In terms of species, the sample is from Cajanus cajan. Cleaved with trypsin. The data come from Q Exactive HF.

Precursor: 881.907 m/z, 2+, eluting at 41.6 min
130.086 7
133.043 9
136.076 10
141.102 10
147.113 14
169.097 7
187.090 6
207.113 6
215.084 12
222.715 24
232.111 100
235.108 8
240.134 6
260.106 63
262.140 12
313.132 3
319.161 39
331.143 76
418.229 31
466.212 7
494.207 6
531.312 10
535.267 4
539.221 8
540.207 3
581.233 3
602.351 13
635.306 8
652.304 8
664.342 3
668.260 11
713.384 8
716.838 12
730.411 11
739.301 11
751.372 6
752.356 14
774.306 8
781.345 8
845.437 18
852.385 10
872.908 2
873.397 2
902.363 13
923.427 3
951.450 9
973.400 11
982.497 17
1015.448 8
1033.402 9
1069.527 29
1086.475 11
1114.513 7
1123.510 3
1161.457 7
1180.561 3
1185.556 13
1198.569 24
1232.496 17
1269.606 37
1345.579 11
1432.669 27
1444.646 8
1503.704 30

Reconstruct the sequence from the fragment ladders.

The precursor, m/z 881.907 with charge state 2+, has neutral mass 1761.799 Da.

Beginning at water plus a proton (19.018), read the y ions from the C-terminus:
y1 147.113: +128.095 = K
y2 262.140: +115.027 = D
y3 319.161: +57.021 = G
y4 418.229: +99.068 = V
y5 531.312: +113.083 = L/I
y6 602.351: +71.039 = A
y7 730.411: +128.060 = Q
y8 845.437: +115.026 = D
y9 982.497: +137.060 = H
y10 1069.527: +87.030 = S
y11 1198.569: +129.042 = E
y12 1269.606: +71.037 = A
y13 1432.669: +163.063 = Y
y14 1503.704: +71.035 = A
From the end of the y ladder to the whole peptide (MH+): 259.10 = possibly C(+57.02) + V, or M + Q (order not shown)

b ions: N-terminus first, starting mass one proton (1.007):
b2 260.106: +259.099 = possibly C(+57.02) + V, or M + Q (order not shown)
b3 331.143: +71.037 = A
b4 494.207: +163.064 = Y
b(n) 1033.402: +539.195 = a stretch that the mass alone does not identify
b(n) 1161.457: +128.055 = Q
b(n) 1232.496: +71.039 = A
b(n) 1345.579: +113.083 = L/I
b(n) 1444.646: +99.067 = V
Gap between the last b ion and the whole peptide (MH+, less water): 300.15 = a stretch that the mass alone does not identify

These singly charged ions give only part of the sequence: <gap 259.099>AYAESHDQALVGDK. Mass does not tell L from I, so L stands for either.

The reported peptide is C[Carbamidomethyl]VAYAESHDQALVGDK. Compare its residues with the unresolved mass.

C[Carbamidomethyl]V accounts for the 259.099 gap (calc. 259.099).
The whole peptide comes to 1761.799 Da, against 1761.799 measured.

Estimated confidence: 0.99
Fragment matches:
232.111 a2
331.143 b3
260.106 b2
319.161 y3
1269.606 y12
418.229 y4
1503.704 y14
1069.527 y10
1432.669 y13
1198.569 y11
845.437 y8
982.497 y9
1232.496 b11
752.356 y14++
147.113 y1
602.351 y6
262.140 y2
716.838 y13++
730.411 y7
1345.579 b12
531.312 y5
136.076 imm. Y
133.043 a1
1033.402 b9
235.108 internal AY
1444.646 b13
713.384 y7-NH3
635.306 y12++
466.212 a4
1161.457 b10
130.086 y1-NH3
207.113 internal AY-CO
494.207 b4
535.267 y10++
313.132 b3-H2O
1180.561 y11-H2O
581.233 b10++
873.397 p-NH3++
872.908 p-H2O++